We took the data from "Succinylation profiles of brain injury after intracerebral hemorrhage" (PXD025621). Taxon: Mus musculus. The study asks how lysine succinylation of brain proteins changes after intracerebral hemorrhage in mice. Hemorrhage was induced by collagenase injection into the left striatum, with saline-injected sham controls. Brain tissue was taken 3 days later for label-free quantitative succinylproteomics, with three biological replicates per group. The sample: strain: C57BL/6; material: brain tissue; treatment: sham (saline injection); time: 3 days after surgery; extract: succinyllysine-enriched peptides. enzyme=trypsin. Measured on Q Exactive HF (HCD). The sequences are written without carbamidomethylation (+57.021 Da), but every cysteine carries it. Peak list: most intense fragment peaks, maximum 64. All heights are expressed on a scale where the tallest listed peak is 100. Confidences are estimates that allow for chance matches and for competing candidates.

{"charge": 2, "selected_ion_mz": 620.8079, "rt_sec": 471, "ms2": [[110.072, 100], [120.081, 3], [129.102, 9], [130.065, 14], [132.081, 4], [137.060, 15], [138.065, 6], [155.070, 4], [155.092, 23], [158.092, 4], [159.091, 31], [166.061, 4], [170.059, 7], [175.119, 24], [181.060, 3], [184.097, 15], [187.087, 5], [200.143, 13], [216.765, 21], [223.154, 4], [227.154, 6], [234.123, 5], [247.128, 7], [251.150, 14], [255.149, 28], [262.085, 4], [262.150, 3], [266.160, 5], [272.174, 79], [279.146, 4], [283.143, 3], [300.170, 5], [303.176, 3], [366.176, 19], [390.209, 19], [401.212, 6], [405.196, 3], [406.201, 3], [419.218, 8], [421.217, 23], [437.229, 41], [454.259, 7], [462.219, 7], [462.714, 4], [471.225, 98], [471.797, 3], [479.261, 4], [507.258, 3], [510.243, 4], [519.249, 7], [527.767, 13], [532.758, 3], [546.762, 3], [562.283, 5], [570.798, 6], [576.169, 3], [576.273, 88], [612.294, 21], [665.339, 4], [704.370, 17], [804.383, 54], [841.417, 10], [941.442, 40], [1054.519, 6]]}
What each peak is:
110.072 → Imm-H
158.092 → y1-NH3+
159.091 → Imm-W
175.119 → y1+
223.154 → internal-LH-CO
251.150 → internal-LH
272.174 → a2+
300.170 → b2+
303.176 → y2+
366.176 → internal-HK(+100.02)
390.209 → y3+
419.218 → b3-H2O+
437.229 → b3+
462.219 → y7-H2O++
462.714 → y7-NH3++
471.225 → y7++
479.261 → internal-LHK(+100.02)
519.249 → y4+
527.767 → y8++
576.273 → y5+
612.294 → prec-NH3++
665.339 → b4+
804.383 → y6+
941.442 → y7+
1054.519 → y8+
Sequence: WLHK(+100.02)GESQR
Probability: 90%
Modifications: succinylation on K4
Calculated monoisotopic mass: 1239.5996 Da
Precursor error: +1.3 ppm
Backbone bonds with an ion: 8 of 8
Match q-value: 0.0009
Specificity: one end was not made by the enzyme
Residues the ladder does not order: none